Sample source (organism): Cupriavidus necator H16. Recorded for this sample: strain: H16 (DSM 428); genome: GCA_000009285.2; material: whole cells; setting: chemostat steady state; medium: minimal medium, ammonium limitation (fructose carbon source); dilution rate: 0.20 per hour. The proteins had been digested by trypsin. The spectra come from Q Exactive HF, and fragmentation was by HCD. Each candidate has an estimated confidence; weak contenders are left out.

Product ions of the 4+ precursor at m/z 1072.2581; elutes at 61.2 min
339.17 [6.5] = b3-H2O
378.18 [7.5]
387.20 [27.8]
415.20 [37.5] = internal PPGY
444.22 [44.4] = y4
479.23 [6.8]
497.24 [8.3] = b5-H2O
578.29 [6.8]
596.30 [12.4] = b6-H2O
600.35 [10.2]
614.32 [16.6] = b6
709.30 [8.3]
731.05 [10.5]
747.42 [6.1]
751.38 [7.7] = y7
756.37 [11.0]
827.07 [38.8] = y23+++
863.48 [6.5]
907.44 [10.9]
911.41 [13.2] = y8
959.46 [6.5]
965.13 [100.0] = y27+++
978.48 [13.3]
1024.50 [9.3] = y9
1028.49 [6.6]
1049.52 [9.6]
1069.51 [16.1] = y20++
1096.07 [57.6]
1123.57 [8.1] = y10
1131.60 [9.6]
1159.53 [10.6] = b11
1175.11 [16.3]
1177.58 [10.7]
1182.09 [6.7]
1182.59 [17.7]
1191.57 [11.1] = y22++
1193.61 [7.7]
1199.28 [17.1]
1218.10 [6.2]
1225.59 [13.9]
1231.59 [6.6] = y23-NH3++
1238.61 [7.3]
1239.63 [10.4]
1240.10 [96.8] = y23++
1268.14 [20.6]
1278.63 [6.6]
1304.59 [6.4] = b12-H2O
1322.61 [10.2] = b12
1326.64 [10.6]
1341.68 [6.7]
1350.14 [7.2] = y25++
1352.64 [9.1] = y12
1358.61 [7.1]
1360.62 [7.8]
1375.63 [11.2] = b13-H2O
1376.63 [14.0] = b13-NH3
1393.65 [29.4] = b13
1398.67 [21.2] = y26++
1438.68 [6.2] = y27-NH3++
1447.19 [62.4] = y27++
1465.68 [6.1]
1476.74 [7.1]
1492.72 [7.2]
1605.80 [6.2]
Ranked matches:
  EVQGTVSAC(cam)LNYAPPGYPPFPGAIC(cam)TSVNDVIC(cam)HGIPGDR (strong, 90%)
PTMs: carbamidomethylation on C9, carbamidomethylation on C25 and carbamidomethylation on C33
Chemical formula: C187H285N51O59S3
Calculated mass: 4285.0031 Da
Error: +0.0 ppm
Share of listed intensity explained: 60%
Order not fixed by the main ion series: E1-V6, S7-N11, G16-Y17, P19-F20, P21-V28, N29-D30, H34-I36, P37-R40